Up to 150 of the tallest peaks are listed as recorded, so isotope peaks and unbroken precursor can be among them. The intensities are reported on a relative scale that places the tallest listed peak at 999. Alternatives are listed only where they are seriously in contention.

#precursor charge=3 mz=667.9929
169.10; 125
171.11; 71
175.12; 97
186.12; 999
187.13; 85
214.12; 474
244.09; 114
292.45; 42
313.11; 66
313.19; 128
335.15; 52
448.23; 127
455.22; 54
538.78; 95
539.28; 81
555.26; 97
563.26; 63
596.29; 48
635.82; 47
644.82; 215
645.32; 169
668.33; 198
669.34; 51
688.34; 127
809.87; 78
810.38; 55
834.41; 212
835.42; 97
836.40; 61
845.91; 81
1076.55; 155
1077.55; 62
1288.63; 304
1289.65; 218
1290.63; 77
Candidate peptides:
#1 NVVAGDASPDGK[+57.0215]GTLDIC[+57.0215]R, probability 0.70
Fragment assignments: 171.11 = VA internal, 175.12 = y_1, 186.12 = a_2, 187.13 = a_2 M+1, 214.12 = b_2, 244.09 = AGD internal, 313.19 = b_3, 335.15 = y_2, 448.23 = y_3, 455.22 = PDGK[+57.0215] internal, 538.78 = y_9²⁺, 539.28 = y_9²⁺ M+1, 563.26 = y_4, 596.29 = y_10²⁺, 635.82 = y_11-H2O²⁺, 644.82 = y_11²⁺, 645.32 = y_11²⁺ M+1, 688.34 = y_12²⁺, 809.87 = y_15²⁺, 810.38 = y_15²⁺ M+1, 834.41 = y_7, 835.42 = y_7 M+1, 836.40 = y_16-H2O²⁺, 1076.55 = y_9, 1288.63 = y_11

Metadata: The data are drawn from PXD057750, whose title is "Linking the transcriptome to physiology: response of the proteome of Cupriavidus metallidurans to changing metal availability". Material from Cupriavidus metallidurans CH34 was analysed. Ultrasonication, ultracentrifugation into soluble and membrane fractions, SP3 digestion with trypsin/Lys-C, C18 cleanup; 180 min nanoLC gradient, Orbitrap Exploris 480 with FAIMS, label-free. Conditions of this sample: medium: Tris-buffered mineral salt medium with sodium gluconate. The protein sample was treated with trypsin for digestion. These are HCD spectra acquired on Orbitrap Exploris 480.